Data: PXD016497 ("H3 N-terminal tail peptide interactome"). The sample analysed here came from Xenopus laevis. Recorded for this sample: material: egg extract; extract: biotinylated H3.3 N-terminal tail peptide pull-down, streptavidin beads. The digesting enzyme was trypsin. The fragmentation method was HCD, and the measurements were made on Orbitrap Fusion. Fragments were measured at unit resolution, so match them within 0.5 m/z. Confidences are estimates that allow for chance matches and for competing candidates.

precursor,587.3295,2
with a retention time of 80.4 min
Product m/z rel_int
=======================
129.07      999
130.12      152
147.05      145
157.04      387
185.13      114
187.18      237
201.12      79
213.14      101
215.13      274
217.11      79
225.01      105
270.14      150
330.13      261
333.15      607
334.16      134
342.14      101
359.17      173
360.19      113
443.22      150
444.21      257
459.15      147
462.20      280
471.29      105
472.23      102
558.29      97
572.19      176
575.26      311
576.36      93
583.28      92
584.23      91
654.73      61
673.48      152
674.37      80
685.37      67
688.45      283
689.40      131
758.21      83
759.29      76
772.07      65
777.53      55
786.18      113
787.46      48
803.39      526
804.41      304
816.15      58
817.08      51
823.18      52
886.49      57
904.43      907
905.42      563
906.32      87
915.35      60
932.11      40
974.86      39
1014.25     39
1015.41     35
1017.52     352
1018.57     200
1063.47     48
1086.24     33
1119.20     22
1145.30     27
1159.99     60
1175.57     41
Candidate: GVITDILEWK [50%]; GVITDIIEWK [50%]
The sequence fits with Ile and with Leu.
Interpreted peaks (best match):
129.07	a2+
147.05	y1+
157.04	b2+
270.14	b3+
333.15	y2+
444.21	y3-H2O+
462.20	y3+
558.29	y4-NH3+
575.26	y4+
576.36	y4+ isotope
688.45	y5+
689.40	y5+ isotope
803.39	y6+
804.41	y6+ isotope
886.49	y7-H2O+
904.43	y7+
905.42	y7+ isotope
1017.52	y8+
1018.57	y8+ isotope